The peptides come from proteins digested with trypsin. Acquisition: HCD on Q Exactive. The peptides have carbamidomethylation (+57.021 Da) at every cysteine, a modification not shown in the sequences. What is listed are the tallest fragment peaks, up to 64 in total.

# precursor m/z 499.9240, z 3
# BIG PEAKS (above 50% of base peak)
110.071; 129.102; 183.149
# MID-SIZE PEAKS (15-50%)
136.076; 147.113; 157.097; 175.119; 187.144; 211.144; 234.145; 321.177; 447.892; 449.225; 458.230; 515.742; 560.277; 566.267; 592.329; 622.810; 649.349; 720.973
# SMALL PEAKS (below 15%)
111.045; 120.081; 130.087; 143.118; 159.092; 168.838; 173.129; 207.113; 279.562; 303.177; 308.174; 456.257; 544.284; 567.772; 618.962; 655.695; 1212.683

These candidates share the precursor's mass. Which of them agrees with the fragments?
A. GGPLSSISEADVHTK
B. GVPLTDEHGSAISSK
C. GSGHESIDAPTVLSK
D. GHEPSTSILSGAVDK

The peptide is GVPLTDEHGSAISSK (B). Matched ions (b and y): 1 for A, 10 for B, 2 for C and 1 for D.

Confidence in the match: near certain, 99%
Peak assignments: 129.102 -> a2; 183.149 -> internal PL-CO; 110.071 -> immonium H; 622.810 -> y12++; 566.267 -> y11++; 147.113 -> y1; 211.144 -> internal PL; 321.177 -> y3; 649.349 -> y7; 449.225 -> y9-H2O++; 515.742 -> y10++; 234.145 -> y2; 458.230 -> y9++; 447.892 -> y13+++; 157.097 -> b2; 592.329 -> y6; 130.087 -> y1-NH3